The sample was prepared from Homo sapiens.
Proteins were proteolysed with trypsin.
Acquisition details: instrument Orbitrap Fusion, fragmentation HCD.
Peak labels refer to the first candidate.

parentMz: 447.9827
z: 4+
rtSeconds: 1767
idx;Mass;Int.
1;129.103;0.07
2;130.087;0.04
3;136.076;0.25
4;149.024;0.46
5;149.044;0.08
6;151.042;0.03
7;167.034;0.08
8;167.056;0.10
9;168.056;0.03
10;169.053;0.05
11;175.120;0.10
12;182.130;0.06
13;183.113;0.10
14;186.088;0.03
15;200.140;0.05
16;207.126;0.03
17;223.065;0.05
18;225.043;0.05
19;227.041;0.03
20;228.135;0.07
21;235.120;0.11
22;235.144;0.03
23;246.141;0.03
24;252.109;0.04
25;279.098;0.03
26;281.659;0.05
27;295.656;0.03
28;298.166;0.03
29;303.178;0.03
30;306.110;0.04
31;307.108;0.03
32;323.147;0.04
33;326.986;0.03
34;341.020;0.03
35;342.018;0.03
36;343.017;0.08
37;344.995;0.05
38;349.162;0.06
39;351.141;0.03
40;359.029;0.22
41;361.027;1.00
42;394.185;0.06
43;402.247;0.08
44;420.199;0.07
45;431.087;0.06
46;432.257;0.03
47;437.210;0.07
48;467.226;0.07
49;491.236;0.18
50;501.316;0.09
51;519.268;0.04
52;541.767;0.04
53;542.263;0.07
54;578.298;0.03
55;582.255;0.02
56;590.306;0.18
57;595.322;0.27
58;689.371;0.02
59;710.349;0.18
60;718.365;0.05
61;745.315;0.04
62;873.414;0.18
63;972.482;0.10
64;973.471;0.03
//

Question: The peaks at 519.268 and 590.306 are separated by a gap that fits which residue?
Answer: Delta = 71.038; match: alanine (A) (residue mass 71.037).

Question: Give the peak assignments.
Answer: y4 = 595.32 | imm. Y = 136.08 | PHNAA internal = 491.24 | y6 = 873.41 | y5 = 710.35 | b6 = 590.31 | y7 = 972.48 | y6^2 = 437.21 | y8-NH3^2 = 542.26 | PHNA internal = 420.20 | y1-H2O = 129.10 | PHN internal = 349.16 | HNAA internal = 394.19 | HNA internal = 323.15 | y8-H2O^2 = 541.77 | y1-NH3 = 130.09 | b5 = 519.27 | b6^2 = 295.66 | y4^2 = 298.17 | y3 = 432.26 | y4-NH3 = 578.30 | b7 = 689.37

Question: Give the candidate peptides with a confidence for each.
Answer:
  VPHNAAVQVYDYREK (confidence 99%)

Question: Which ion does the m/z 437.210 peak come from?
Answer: For m/z 437.210, the assignment is y6^2: the last 6 residues (YDYREK), charge 2+.

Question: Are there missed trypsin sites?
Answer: Yes; the enzyme missed 1, after R13.